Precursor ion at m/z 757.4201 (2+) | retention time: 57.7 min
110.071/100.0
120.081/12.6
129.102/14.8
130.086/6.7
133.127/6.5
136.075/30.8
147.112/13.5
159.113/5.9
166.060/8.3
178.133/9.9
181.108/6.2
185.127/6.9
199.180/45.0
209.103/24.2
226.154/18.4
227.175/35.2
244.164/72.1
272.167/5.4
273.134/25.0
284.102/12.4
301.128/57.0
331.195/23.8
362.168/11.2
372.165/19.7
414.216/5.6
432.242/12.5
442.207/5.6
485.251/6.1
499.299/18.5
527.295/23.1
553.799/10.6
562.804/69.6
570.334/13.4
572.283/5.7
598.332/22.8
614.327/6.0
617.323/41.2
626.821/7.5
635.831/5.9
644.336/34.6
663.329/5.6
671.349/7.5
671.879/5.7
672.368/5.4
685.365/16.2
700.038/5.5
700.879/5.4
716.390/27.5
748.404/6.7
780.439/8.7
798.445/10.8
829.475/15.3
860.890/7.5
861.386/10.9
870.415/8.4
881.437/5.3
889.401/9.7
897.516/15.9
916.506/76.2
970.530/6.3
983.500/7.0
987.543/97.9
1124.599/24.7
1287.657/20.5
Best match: LIYHASLVGQTSPK
Reliability: 99%
Elemental formula: C69H112N18O20
Calculated mass: 1512.8300 Da
Precursor mass error: -2.9 ppm
Protein: Nucleolar protein 58 (NOP58, Q9Y2X3)
Residues: 340-353
Measured neutral mass: 1512.826 Da
Annotation: immonium H (110.071); y1-H2O (129.102); y1-NH3 (130.086); immonium Y (136.075); y1 (147.112); int(HA-CO) (181.108); a2 (199.180); int(HA) (209.103); y2-H2O (226.154); b2 (227.175); y2 (244.164); int(YH-CO) (273.134); int(YH) (301.128); y3 (331.195); int(YHA) (372.165); y4 (432.242); int(IYHA) (485.251); a4 (499.299); b4 (527.295); y11-H2O²⁺ (553.799); y11²⁺ (562.804); a5 (570.334); b5 (598.332); y6 (617.323); y12²⁺ (644.336); b6 (685.365); y13²⁺ (700.879); y7 (716.390); b7-H2O (780.439); b7 (798.445); y8 (829.475); b8 (897.516); y9 (916.506); y10 (987.543); y11 (1124.599); y12 (1287.657)

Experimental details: organism=Homo sapiens. Experimental condition: material: cultured cells; method: SILAC triplex (light, medium, heavy), Q Exactive HCD DDA; mixed cell types: embryonic stem cells, embryonic stem cell-derived MSC, bone marrow-derived MSC; extract: chromatin-bound protein fraction; fraction: 12. Fragmentation type: HCD.